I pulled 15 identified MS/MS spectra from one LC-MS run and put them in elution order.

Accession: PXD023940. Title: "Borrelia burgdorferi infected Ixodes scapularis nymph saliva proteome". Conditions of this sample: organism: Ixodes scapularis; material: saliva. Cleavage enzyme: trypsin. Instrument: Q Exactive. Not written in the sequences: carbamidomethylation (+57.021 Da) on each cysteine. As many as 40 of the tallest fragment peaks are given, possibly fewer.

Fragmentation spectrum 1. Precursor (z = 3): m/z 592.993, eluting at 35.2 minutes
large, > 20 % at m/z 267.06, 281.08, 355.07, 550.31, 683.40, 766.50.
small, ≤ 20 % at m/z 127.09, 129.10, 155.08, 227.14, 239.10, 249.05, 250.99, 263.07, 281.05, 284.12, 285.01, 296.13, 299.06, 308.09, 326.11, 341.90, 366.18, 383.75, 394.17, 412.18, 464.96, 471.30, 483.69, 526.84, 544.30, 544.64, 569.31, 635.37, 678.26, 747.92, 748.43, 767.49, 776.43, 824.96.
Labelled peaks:
| m/z | ion |
|---|---|
| 471.30 | y4 |
| 766.50 | y7 +PVV |
| 383.75 | y7^2 |
| 526.84 | y10^2 +ASK |
| 683.40 | y13^2 +PSE |
| 747.92 | y14^2 +E |
| 776.43 | y15^2 +G |
| 824.96 | y16^2 +P |
| 550.31 | y16^3 |
| 569.31 | y17^3 +G |
| 412.18 | b5 |
| 394.17 | b5-18 |
| 284.12 | internal PGE |
| 748.43 | y14^2 iso1 |
Peptide candidates:
1. AGPGEPSEASKPVVAKPR 0.90
Calculated mass: 1775.9530 Da
Bond coverage: 8 of 17
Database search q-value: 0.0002
Neutral mass: 1775.957 Da
Stretches of unproven order: P6-E8, A9-K11, P12-V14, A15-R18

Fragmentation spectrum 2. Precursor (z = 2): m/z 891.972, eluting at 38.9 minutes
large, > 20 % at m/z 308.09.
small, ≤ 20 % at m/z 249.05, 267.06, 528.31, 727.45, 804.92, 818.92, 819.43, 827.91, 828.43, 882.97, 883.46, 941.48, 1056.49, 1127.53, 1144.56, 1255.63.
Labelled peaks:
| m/z | ion |
|---|---|
| 528.31 | y5 |
| 727.45 | y7 +AK |
| 941.48 | b8 |
| 1056.49 | b9 +D |
| 1127.53 | b10 +A |
| 1255.63 | b11 +K |
| 818.92 | b15^2 |
| 882.97 | prec-18^2 |
| 883.46 | prec-17^2 |
| 819.43 | b15^2 iso1 |
Peptide candidates:
1. VNRDVEVEDAKPANVK 0.90
Calculated mass: 1781.9272 Da
Bond coverage: 5 of 15
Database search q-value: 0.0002
Neutral mass: 1781.929 Da
Stretches of unproven order: V1-E8, P12-V15

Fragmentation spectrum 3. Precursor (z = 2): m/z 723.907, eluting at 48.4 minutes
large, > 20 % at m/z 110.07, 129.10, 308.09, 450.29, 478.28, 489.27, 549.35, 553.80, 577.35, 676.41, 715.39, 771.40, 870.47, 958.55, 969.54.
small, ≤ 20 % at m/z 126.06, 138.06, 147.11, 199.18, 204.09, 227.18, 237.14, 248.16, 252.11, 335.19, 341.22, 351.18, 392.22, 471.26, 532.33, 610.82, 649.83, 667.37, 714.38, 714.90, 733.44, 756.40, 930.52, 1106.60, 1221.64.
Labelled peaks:
| m/z | ion |
|---|---|
| 147.11 | y1 +K |
| 248.16 | y2 +T |
| 335.19 | y3 +S |
| 392.22 | y4 +G |
| 489.27 | y5 +P |
| 714.38 | y7 +PQ |
| 771.40 | y8 +G |
| 870.47 | y9 +V |
| 969.54 | y10 +V |
| 1106.60 | y11 +H |
| 553.80 | y11^2 |
| 610.82 | y12^2 +N |
| 667.37 | y13^2 +L |
| 227.18 | b2 +LL |
| 341.22 | b3 +N |
| 478.28 | b4 +H |
| 577.35 | b5 +V |
| 676.41 | b6 +V |
| 733.44 | b7 +G |
| 958.55 | b9 +PQ |
| 129.10 | y1-18 |
| 471.26 | y5-18 |
| 199.18 | a2 |
| 549.35 | a5 |
| 714.90 | prec-18^2 |
| 715.39 | prec-17^2 |
| 237.14 | internal HV |
| 252.11 | internal NH |
| 351.18 | internal NHV |
| 110.07 | immonium H |
Peptide candidates:
1. LLNHVVGPQPGSTK 0.99
Calculated mass: 1445.7991 Da
Bond coverage: 12 of 13
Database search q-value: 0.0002
Neutral mass: 1445.799 Da
Stretches of unproven order: P8-Q9

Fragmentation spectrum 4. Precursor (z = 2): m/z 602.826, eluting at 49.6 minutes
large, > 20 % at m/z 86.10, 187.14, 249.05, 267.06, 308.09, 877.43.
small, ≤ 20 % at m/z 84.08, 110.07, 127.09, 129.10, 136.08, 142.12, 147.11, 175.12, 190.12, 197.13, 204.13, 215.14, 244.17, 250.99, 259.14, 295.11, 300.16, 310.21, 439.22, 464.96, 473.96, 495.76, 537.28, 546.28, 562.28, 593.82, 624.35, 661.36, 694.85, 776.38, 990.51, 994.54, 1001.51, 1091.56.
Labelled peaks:
| m/z | ion |
|---|---|
| 147.11 | y1 +K |
| 204.13 | y2 +G |
| 562.28 | y5 +KDD |
| 661.36 | y6 +V |
| 776.38 | y7 +D |
| 877.43 | y8 +T |
| 439.22 | y8^2 |
| 990.51 | y9 +L |
| 495.76 | y9^2 |
| 1091.56 | y10 +T |
| 546.28 | y10^2 |
| 215.14 | b2 +LT |
| 1001.51 | b9 |
| 129.10 | y1-18 |
| 537.28 | y10-18^2 |
| 197.13 | b2-18 |
| 310.21 | b3-18 |
| 187.14 | a2 |
| 593.82 | prec-18^2 |
| 84.08 | immonium K-17 |
| 86.10 | immonium L/I |
Peptide candidates:
1. LTLTDVKDDGK 0.99
Calculated mass: 1203.6347 Da
Bond coverage: 8 of 10
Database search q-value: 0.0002
Protein: TEP1-F (A0A4D5RH81)
Neutral mass: 1203.637 Da
Stretches of unproven order: K7-D9

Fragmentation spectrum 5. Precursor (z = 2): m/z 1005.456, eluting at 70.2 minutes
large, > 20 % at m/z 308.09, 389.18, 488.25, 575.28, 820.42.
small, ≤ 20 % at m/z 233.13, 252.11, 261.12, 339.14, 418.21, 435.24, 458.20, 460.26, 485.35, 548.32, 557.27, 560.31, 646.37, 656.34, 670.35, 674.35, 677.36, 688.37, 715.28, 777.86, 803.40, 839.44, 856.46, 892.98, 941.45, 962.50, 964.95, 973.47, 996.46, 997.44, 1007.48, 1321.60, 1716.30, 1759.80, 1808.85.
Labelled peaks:
| m/z | ion |
|---|---|
| 435.24 | y3 +PYR |
| 548.32 | y4 +L |
| 677.36 | y5 +E |
| 962.50 | y8 +DVA |
| 252.11 | b2 +HN |
| 339.14 | b3 +S |
| 715.28 | b6 +FND |
| 418.21 | y3-17 |
| 1808.85 | y16-64 |
| 996.46 | prec-18^2 |
Peptide candidates:
1. HNSFNDM(ox)SVDVAELPYR 0.90
Calculated mass: 2008.8949 Da
Bond coverage: 7 of 16
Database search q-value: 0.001
Neutral mass: 2008.897 Da
Stretches of unproven order: H1-N2, F4-D6, M7-V9, D10-A12, P15-R17

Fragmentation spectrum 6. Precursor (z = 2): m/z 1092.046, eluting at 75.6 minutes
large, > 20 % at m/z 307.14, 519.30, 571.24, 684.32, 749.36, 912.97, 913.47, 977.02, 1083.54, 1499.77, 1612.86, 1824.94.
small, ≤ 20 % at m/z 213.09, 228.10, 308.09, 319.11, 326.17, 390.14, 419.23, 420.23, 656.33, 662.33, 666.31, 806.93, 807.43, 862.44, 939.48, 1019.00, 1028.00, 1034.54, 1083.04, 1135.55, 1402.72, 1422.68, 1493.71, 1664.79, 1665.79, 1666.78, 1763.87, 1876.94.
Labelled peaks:
| m/z | ion |
|---|---|
| 307.14 | y2 +CK |
| 420.23 | y3 +L |
| 519.30 | y4 +V |
| 1402.72 | y12 |
| 1499.77 | y13 +P |
| 1612.86 | y14 +L |
| 806.93 | y14^2 |
| 1824.94 | y16 +PD |
| 912.97 | y16^2 |
| 977.02 | y17^2 +K |
| 1034.54 | y18^2 +D |
| 571.24 | b5 |
| 684.32 | b6 +L |
| 1664.79 | b15 |
| 1763.87 | b16 +V |
| 1876.94 | b17 +L |
| 1019.00 | b18^2 +C |
| 666.31 | b6-18 |
| 656.33 | a6 |
| 1083.04 | prec-18^2 |
| 1083.54 | prec-17^2 |
| 213.09 | internal PD |
| 326.17 | internal PDL |
| 807.43 | y14^2 iso1 |
| 913.47 | y16^2 iso1 |
| 1665.79 | b15 iso1 |
Peptide candidates:
1. DDKPDLPPFARPEADVLCK 0.99
Calculated mass: 2182.0729 Da
Bond coverage: 10 of 18
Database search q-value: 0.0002
Protein: Albumin (ALB, P49065)
Neutral mass: 2182.077 Da
Stretches of unproven order: P4-D5, P8-D15

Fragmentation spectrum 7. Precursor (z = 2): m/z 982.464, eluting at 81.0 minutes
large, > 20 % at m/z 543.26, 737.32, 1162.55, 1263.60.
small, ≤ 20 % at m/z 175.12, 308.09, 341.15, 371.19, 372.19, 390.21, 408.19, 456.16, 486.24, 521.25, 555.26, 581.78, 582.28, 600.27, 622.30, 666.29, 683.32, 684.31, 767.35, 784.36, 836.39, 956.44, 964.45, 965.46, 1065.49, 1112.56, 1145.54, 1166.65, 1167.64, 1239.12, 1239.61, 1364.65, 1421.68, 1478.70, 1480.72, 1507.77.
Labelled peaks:
| m/z | ion |
|---|---|
| 175.12 | y1 +R |
| 390.21 | y3 +TN |
| 521.25 | y4 +M |
| 622.30 | y5 +T |
| 737.32 | y6 +D |
| 836.39 | y7 +V |
| 964.45 | y8 +Q |
| 1162.55 | y10 +PT |
| 581.78 | y10^2 |
| 1263.60 | y11 +T |
| 1364.65 | y12 +T |
| 1421.68 | y13 +G |
| 1478.70 | y14 +G |
| 372.19 | b3 +(pyro)-QFL |
| 486.24 | b4 +N |
| 543.26 | b5 +G |
| 600.27 | b6 +G |
| 1145.54 | y10-17 |
| 683.32 | b7-18 |
| 784.36 | b8-18 |
| 582.28 | y10^2 iso1 |
Peptide candidates:
1. (pyro)-QFLNGGTTPTQVDTMTNR 0.99
Calculated mass: 1962.9105 Da
Bond coverage: 13 of 17
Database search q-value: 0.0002
Neutral mass: 1962.913 Da
Stretches of unproven order: Q1-L3, P9-T10, T16-N17

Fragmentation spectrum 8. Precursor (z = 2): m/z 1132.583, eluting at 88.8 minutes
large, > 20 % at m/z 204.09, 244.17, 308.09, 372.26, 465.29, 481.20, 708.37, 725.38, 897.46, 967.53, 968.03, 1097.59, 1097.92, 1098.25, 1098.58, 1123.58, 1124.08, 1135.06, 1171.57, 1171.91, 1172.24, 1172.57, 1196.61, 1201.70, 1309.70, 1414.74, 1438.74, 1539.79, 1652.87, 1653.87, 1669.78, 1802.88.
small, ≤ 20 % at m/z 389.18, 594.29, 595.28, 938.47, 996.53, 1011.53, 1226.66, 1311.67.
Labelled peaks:
| m/z | ion |
|---|---|
| 244.17 | y2 +PK |
| 372.26 | y3 +K |
| 897.46 | y7 |
| 996.53 | y8 +V |
| 1196.61 | y10 +AE |
| 1309.70 | y11 +L |
| 1438.74 | y12 +E |
| 1539.79 | y13 +T |
| 1652.87 | y14 +L |
| 967.53 | y17^2 +PAL |
| 725.38 | b7 |
| 481.20 | b5-18 |
| 594.29 | b6-18 |
| 595.28 | b6-17 |
| 1123.58 | prec-18^2 |
| 1124.08 | prec-17^2 |
| 968.03 | y17^2 iso1 |
| 1653.87 | y14 iso1 |
Peptide candidates:
1. ENSPALLTELAEVCEHVKPK 0.99
Calculated mass: 2263.1518 Da
Bond coverage: 10 of 19
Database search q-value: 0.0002
Neutral mass: 2263.151 Da
Stretches of unproven order: E1-S3, P4-L6, A11-E12, C14-V17, P19-K20

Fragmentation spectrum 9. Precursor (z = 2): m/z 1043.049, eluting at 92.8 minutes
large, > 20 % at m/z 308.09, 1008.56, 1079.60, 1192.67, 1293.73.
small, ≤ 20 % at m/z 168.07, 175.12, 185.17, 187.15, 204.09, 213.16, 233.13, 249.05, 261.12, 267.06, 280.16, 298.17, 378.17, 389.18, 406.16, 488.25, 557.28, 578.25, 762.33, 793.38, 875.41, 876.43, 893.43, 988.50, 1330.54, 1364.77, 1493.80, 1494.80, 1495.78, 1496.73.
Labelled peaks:
| m/z | ion |
|---|---|
| 175.12 | y1 +R |
| 557.28 | y5 |
| 1008.56 | y9 |
| 1079.60 | y10 +A |
| 1192.67 | y11 +L |
| 1293.73 | y12 +T |
| 1364.77 | y13 +A |
| 1493.80 | y14 +E |
| 893.43 | b8 |
| 298.17 | b3-18 |
| 875.41 | b8-18 |
| 988.50 | b9-18 |
| 187.15 | a2 |
| 378.17 | internal TFE |
| 406.16 | internal FEE |
| 1494.80 | y14 iso1 |
Peptide candidates:
1. ITTFEEATLAPLLQSASHR 0.90
Calculated mass: 2084.0902 Da
Bond coverage: 8 of 18
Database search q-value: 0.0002
Protein: Secreted protein, putative (8032525, B7PWS8)
Neutral mass: 2084.083 Da
Stretches of unproven order: I1-E5, P11-Q14, S15-H18

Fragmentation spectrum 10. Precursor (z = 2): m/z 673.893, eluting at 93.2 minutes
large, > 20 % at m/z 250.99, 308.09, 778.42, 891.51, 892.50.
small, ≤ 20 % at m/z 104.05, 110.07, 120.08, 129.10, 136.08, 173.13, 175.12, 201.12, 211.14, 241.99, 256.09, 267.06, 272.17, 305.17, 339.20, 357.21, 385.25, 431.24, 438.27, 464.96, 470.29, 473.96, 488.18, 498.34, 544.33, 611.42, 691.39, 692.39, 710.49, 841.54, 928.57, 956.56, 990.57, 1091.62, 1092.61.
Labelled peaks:
| m/z | ion |
|---|---|
| 175.12 | y1 +R |
| 431.24 | y3 +QQ |
| 544.33 | y4 +I |
| 691.39 | y5 +F |
| 778.42 | y6 +S |
| 891.51 | y7 +L |
| 990.57 | y8 +V |
| 1091.62 | y9 +T |
| 357.21 | b4 |
| 339.20 | b4-18 |
| 438.27 | b5-18 |
| 129.10 | a2 |
| 120.08 | immonium F |
Peptide candidates:
1. VGVTVLSFIQQR 0.99
Calculated mass: 1345.7718 Da
Bond coverage: 8 of 11
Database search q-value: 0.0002
Neutral mass: 1345.771 Da
Stretches of unproven order: V1-V3

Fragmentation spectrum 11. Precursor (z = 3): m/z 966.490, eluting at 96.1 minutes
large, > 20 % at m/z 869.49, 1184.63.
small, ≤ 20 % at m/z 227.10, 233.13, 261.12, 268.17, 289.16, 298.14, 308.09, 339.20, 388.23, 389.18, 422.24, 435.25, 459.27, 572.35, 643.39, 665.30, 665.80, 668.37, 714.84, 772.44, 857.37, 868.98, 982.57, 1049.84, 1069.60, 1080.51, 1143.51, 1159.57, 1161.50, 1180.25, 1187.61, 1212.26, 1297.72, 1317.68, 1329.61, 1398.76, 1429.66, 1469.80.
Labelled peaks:
| m/z | ion |
|---|---|
| 289.16 | y2 +NR |
| 388.23 | y3 +V |
| 459.27 | y4 +A |
| 572.35 | y5 +I |
| 643.39 | y6 +A |
| 772.44 | y7 +E |
| 869.49 | y8 +P |
| 435.25 | y8^2 |
| 982.57 | y9 +L |
| 1069.60 | y10 +S |
| 1184.63 | y11 +D |
| 1297.72 | y12 +L |
| 1398.76 | y13 +T |
| 1469.80 | y14 +A |
| 868.98 | y17^2 +PAV |
| 1187.61 | y24^2 |
| 1161.50 | b12 |
| 1329.61 | b14 +PA |
| 857.37 | b8-18 |
| 1143.51 | b12-18 |
| 227.10 | internal PE |
| 268.17 | internal PAV |
| 298.14 | internal PEA |
| 339.20 | internal APAV |
Peptide candidates:
1. VSYSSTSYTGGAPAVATLDSLPEAIAVNR 0.99
Calculated mass: 2896.4454 Da
Bond coverage: 16 of 28
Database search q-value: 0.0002
Protein: TEP1-F (A0A4D5RH81)
Neutral mass: 2896.448 Da
Stretches of unproven order: V1-S5, T6-A12, P13-A14, N28-R29

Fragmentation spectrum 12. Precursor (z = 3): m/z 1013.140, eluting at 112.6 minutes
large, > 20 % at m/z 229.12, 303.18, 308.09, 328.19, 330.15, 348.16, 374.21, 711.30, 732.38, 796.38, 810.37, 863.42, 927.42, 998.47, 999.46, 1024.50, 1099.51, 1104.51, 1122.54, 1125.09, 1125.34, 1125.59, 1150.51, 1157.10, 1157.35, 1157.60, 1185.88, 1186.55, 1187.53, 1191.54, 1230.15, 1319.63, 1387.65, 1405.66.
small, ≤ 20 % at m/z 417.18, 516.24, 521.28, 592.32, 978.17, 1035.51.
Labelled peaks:
| m/z | ion |
|---|---|
| 303.18 | y3 +GAR |
| 374.21 | y4 +A |
| 521.28 | y5 +F |
| 592.32 | y6 +A |
| 796.38 | y8 +GM(ox) |
| 927.42 | y9 +M |
| 998.47 | y10 +A |
| 1099.51 | y11 +T |
| 1186.55 | y12 +S |
| 1024.50 | b10 |
| 1405.66 | b13 +FFS |
| 732.38 | y8-64 |
| 863.42 | y9-64 |
| 1035.51 | y11-64 |
| 1122.54 | y12-64 |
| 1387.65 | b13-18 |
| 330.15 | internal SPY-18 |
| 348.16 | internal SPY |
Peptide candidates:
1. TLPSGPEENVFFSPYSVSTAMGM(ox)AFAGAR 0.90
Calculated mass: 3036.3997 Da
Bond coverage: 11 of 28
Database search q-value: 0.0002
Neutral mass: 3036.398 Da
Stretches of unproven order: T1-V10, F11-S13, P14-V17, G22-M23, G27-R29

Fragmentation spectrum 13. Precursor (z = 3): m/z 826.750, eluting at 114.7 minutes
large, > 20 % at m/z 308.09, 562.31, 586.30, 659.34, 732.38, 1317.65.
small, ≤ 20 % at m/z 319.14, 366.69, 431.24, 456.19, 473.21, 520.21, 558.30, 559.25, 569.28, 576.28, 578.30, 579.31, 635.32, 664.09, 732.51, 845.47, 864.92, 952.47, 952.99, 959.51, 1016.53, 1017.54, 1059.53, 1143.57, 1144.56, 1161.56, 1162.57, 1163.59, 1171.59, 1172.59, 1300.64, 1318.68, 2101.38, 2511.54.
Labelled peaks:
| m/z | ion |
|---|---|
| 431.24 | y5 |
| 578.30 | y6 +F |
| 635.32 | y7 +G |
| 732.38 | y8 +P |
| 366.69 | y8^2 |
| 845.47 | y9 +L |
| 959.51 | y10 +N |
| 1016.53 | y11 +G |
| 1163.59 | y12 +F |
| 1317.65 | y14 +PG |
| 659.34 | y14^2 |
| 576.28 | b6 |
| 1161.56 | b12 |
| 1300.64 | y14-17 |
| 559.25 | b6-17 |
| 1143.57 | b12-18 |
| 1144.56 | b12-17 |
| 319.14 | internal FGN |
| 473.21 | internal PGFGN |
| 586.30 | internal PGFGNL |
Peptide candidates:
1. SGFGNLPGFGNLPGFGNLPGFGGAAR 0.90
Calculated mass: 2477.2240 Da
Bond coverage: 10 of 25
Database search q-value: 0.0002
Neutral mass: 2477.228 Da
Stretches of unproven order: S1-L6, P7-L12, P13-G14, G22-R26

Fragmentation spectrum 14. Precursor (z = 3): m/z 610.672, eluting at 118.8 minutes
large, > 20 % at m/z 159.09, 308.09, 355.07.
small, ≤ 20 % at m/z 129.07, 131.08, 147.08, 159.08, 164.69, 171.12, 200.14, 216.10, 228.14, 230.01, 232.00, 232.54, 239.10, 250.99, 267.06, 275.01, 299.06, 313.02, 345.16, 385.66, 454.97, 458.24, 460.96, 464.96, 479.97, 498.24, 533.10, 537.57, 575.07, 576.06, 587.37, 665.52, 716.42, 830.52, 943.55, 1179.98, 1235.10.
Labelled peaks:
| m/z | ion |
|---|---|
| 587.37 | y5 |
| 716.42 | y6 +E |
| 943.55 | y8 +NL |
| 159.08 | b2 +SA |
| 345.16 | b3 +W |
| 458.24 | b4 +L |
| 131.08 | a2 |
| 159.09 | immonium W |
Peptide candidates:
1. SAWLSQLTNLEELVVK 0.90
Calculated mass: 1828.9935 Da
Bond coverage: 6 of 15
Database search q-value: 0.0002
Neutral mass: 1828.994 Da
Stretches of unproven order: S1-A2, S5-T8, N9-L10, E12-K16

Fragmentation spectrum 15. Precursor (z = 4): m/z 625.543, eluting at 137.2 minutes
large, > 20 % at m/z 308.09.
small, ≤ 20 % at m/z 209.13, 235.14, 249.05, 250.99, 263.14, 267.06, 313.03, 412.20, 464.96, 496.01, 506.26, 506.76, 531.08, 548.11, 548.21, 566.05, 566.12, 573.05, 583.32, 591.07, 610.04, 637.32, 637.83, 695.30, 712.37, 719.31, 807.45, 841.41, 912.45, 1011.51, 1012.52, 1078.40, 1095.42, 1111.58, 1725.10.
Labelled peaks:
| m/z | ion |
|---|---|
| 583.32 | y5 |
| 712.37 | y6 +E |
| 841.41 | y7 +E |
| 912.45 | y8 +A |
| 1011.51 | y9 +V |
| 506.26 | y9^2 |
| 637.32 | y11^2 +YV |
| 695.30 | b12^2 |
| 412.20 | y7-18^2 |
| 719.31 | b7-18 |
| 1095.42 | b10-18 |
| 548.21 | b10-18^2 |
| 637.83 | y11^2 iso1 |
Peptide candidates:
1. EEGLHGNCDTLYVVAEEEGHLK 0.90
Calculated mass: 2498.1384 Da
Bond coverage: 7 of 21
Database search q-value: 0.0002
Neutral mass: 2498.143 Da
Stretches of unproven order: E1-L11, E18-K22